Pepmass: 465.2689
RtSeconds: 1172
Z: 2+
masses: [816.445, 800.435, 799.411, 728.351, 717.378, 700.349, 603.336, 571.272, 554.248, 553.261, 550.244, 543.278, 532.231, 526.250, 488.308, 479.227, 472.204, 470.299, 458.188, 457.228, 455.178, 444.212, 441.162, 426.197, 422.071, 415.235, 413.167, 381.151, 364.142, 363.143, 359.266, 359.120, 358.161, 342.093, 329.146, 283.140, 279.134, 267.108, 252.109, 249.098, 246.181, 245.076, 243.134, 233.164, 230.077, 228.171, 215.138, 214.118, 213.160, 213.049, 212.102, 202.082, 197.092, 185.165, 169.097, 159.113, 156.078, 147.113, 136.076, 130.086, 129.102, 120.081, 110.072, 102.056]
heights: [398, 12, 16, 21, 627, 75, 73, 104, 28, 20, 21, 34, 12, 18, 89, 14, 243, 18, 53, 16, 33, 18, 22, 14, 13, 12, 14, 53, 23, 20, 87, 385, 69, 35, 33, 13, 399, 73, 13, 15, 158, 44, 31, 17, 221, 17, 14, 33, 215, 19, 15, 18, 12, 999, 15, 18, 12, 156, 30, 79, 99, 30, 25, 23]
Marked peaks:
  102.056 Imm-E
  129.102 y1-18
  130.086 y1-17
  147.113 y1
  185.165 a2
  202.082 int ND-28
  213.160 b2
  214.118 int VN
  215.138 int EL-28
  228.171 y2-18
  230.077 int ND
  243.134 int EL
  245.076 int DE
  246.181 y2
  329.146 int VND
  358.161 int DEL
  359.120 int NDE
  359.266 y3
  457.228 int DELV
  458.188 int VNDE
  470.299 y4-18
  472.204 int NDEL
  488.308 y4
  543.278 a5
  553.261 b5-18
  554.248 b5-17
  571.272 b5
  603.336 y5
  700.349 y6-17
  717.378 y6
  816.445 y7
Rank 1: IVNDELVK [secure, 99%]
Calculated monoisotopic mass: 928.5229 Da
Precursor error: +0.3 ppm
Share of listed intensity explained: 81%
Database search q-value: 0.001
Order not shown by the fragments: none

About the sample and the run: Digested with trypsin. Recorded with HCD fragmentation (instrument: Q Exactive HF).